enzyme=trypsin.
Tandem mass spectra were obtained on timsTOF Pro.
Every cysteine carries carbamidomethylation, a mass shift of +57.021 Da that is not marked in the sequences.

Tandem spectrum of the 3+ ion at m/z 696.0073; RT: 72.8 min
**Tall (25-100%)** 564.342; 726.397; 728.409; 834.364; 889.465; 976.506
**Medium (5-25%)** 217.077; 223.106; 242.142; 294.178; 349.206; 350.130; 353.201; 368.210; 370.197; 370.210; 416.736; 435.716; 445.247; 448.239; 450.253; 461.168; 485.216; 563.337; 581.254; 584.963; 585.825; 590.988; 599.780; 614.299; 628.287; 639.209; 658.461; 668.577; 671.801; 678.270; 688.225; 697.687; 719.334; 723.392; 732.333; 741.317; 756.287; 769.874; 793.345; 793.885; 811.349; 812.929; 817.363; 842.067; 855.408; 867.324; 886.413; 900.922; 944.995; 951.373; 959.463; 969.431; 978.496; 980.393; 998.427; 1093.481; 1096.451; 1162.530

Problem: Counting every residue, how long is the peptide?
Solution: It contains 17 residues.

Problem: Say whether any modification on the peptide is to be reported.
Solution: None.

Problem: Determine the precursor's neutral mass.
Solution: 2085.000 Da, where the mass equals 3 times (m/z − 1.00728).

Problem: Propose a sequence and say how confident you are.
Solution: LQQYGEDYLSYYITTTK - very high, 99%

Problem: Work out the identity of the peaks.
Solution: 349.206 is y3, 450.253 is y4, 563.337 is y5, 726.397 is y6, 889.465 is y7, 976.506 is y8, 370.210 is b3, 719.334 is b6, 834.364 is b7, 959.463 is y8-NH3, 980.393 is b8-NH3, 1093.481 is b9-NH3

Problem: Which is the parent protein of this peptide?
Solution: ATP-binding cassette, subfamily B, MsbA (SAMN05444388_10396, A0A1M5KJ47), residues 65 to 81.

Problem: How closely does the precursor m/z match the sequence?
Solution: From the calculated m/z, 696.0054, an error of +2.8 ppm follows.